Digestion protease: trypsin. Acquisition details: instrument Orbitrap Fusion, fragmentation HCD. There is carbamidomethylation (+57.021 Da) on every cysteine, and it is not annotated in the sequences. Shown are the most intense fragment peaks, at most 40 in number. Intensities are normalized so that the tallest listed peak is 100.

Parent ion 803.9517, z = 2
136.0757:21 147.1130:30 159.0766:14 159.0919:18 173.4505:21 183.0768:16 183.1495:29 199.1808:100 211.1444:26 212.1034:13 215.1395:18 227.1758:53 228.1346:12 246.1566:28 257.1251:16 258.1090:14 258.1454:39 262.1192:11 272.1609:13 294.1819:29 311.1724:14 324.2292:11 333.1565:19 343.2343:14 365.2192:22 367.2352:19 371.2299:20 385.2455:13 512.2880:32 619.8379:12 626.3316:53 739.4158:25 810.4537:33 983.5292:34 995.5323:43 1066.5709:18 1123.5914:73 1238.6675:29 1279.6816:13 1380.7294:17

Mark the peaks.
147.1130 is y1; 294.1819 is y2; 365.2192 is y3; 512.2880 is y4; 626.3316 is y5; 739.4158 is y6; 810.4537 is y7; 995.5323 is y9; 1066.5709 is y10; 1123.5914 is y11; 1279.6816 is y13; 1380.7294 is y14; 227.1758 is b2; 385.2455 is b4; 367.2352 is b4-H2O; 199.1808 is a2; 159.0766 is internal-TG; 215.1395 is internal-IT; 228.1346 is internal-IN; 257.1251 is internal-AGQ; 258.1454 is internal-TGV; 262.1192 is internal-NF; 272.1609 is internal-ITG; 333.1565 is internal-NFA; 371.2299 is internal-ITGV

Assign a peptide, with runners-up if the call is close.
#1 IITGVGAGQAINFAFK (secure, 99%)

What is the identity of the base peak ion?
m/z 199.1808: a2, the first 2 residues (II), charge 1+, minus CO.

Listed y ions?
y1, y2, y3, y4, y5, y6, y7, y9, y10, y11, y13 and y14.